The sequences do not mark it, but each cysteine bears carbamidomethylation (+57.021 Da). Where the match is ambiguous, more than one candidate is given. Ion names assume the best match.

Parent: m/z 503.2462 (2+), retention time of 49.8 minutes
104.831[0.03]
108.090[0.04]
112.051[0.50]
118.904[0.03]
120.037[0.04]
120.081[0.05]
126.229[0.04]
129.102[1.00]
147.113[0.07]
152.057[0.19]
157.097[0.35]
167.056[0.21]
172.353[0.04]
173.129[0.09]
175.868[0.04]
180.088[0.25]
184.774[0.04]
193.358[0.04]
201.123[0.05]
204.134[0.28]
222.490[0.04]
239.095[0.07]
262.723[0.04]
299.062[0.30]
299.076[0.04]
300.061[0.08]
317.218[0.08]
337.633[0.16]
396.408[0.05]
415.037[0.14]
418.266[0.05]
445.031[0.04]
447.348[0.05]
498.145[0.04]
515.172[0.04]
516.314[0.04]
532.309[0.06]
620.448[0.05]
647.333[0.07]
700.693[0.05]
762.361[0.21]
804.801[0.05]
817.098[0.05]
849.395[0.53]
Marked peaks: 147.113 y1 +K | 204.134 y2 +G | 317.218 y3 +I | 418.266 y4 +T | 532.309 y5 +N | 647.333 y6 +D | 762.361 y7 +D | 849.395 y8 +S | 157.097 b1 +[+43.0058]-L | 201.123 y4-17(2+) | 129.102 a1
Best candidate: [+43.0058]-LSDDNTIGK (99%)
Molecular formula: C40H68N12O18; Bonds covered: 8 of 8; Source protein: Spectrin alpha chain, non-erythrocytic 1 (SPTAN1, Q13813); Position in protein: 1830-1838; Observed mass: 1004.478 Da; Residues the ladder does not order: none

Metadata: Sampled organism(s): Homo sapiens. Sample details: method: Q Exactive. Cleavage enzyme: trypsin. Fragmentation type: HCD.